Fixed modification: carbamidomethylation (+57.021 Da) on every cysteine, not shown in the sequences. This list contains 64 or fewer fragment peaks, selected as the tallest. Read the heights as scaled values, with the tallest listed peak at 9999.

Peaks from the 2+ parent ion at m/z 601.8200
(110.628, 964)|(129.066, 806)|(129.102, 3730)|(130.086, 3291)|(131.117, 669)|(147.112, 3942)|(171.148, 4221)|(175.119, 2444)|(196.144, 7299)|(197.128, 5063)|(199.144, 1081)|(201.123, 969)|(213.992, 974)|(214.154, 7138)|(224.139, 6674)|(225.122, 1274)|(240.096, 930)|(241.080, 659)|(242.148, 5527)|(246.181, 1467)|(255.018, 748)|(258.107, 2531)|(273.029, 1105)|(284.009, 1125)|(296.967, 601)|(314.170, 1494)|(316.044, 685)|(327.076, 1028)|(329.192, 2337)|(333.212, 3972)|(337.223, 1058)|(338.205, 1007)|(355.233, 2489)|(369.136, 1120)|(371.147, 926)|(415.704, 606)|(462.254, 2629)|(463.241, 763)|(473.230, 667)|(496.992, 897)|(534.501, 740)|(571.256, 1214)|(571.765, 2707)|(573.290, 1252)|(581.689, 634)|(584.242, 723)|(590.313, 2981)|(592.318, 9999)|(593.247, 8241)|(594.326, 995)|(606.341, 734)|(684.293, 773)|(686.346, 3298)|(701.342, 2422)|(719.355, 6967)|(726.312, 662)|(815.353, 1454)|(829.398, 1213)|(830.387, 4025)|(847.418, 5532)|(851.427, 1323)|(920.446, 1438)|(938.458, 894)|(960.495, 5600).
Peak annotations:
y1-H2O: 129.102
y1-NH3: 130.086
y1: 147.112
a2: 214.154
b2-H2O: 224.139
b2-NH3: 225.122
int QE-H2O: 240.096
b2: 242.148
y2: 246.181
int QE: 258.107
y3: 333.212
b3-H2O: 337.223
b3-NH3: 338.205
b3: 355.233
y4: 462.254
y5-NH3: 573.290
y5: 590.313
p-H2O(2+): 592.318
b5-H2O: 594.326
y6-H2O: 701.342
y6: 719.355
y7-H2O: 829.398
y7-NH3: 830.387
y7: 847.418
b7-H2O: 851.427
b8-H2O: 938.458
y8: 960.495
Peptide: QLLQEQESVK selected as M+1, probability 90%
Modified residues: none | Elemental formula: C51H88N14O19 | Theoretical neutral mass: 1200.6350 Da | Share of listed intensity explained: 59% | Bonds covered: 8 of 9 | Source protein: Desmoplakin (DSP, P15924) | Protein positions: 1667-1676 | Taxon: Homo sapiens | Observed mass: 1201.625 Da (M+1 peak)

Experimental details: Organism(s): Homo sapiens. Enzyme: trypsin. Fragmentation used: HCD.